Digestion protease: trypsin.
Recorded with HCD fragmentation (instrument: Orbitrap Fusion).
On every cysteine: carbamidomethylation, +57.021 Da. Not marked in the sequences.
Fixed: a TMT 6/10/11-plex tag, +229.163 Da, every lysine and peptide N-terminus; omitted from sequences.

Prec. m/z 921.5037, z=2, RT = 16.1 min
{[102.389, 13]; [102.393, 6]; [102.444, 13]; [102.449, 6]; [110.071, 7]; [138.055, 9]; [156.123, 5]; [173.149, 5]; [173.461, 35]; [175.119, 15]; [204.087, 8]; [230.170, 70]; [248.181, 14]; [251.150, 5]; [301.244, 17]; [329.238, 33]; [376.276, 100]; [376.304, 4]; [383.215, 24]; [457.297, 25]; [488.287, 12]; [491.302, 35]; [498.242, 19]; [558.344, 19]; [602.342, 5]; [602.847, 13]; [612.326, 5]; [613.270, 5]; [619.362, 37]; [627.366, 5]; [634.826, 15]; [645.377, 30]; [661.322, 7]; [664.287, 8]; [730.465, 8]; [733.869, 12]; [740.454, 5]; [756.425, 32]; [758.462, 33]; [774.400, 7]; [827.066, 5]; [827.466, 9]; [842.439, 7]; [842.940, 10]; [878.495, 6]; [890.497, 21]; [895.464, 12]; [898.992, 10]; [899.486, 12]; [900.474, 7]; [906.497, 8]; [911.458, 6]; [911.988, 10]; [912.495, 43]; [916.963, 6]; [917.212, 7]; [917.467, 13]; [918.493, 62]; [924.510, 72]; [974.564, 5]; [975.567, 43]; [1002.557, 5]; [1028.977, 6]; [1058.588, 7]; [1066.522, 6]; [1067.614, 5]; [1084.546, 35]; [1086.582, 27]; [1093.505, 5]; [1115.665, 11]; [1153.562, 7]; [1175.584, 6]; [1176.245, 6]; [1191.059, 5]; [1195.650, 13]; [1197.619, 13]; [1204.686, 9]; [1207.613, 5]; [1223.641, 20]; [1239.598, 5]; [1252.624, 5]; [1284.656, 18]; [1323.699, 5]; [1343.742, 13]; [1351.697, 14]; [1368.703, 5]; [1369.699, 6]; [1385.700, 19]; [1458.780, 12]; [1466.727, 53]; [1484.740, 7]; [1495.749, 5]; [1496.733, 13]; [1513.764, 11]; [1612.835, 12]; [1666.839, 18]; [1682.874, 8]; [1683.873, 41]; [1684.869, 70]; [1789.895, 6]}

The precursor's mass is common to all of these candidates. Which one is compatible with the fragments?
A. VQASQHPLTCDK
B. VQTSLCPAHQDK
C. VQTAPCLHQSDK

Result: B, VQTSLCPAHQDK. Matched b and y ions stand at 9 for A, 23 for B and 11 for C.

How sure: 99%
Fragment assignments: y1 (376.276), y6 (924.510), tag ion (230.170), b6 (918.493), b11 (1466.727), p-H2O²⁺ (912.495), y3 (619.362), y7 (1084.546), y2 (491.302), b1 (329.238), b5 (758.462), y4 (756.425), b4 (645.377), b8 (1086.582), b2 (457.297), a6 (890.497), b9 (1223.641), y10 (1385.700), b3 (558.344), y9 (1284.656), a1 (301.244), b10 (1351.697), y11-NH3 (1496.733), y8 (1197.619), a9 (1195.650), b11²⁺ (733.869), y11 (1513.764), y5 (827.466), y6-H2O (906.497), a5 (730.465), b6-H2O (900.474), imm. H (110.071), a8 (1058.588), y7-H2O (1066.522), b4-H2O (627.366), y3-NH3 (602.342), b5-H2O (740.454), b9²⁺ (612.326), y11-H2O (1495.749), a10 (1323.699)
Likely also present: ACAELHQNVNVK (2+), giving b4 (661.322), b5 (774.400), b6 (911.458), y7 (1067.614), b8 (1153.562), b9 (1252.624)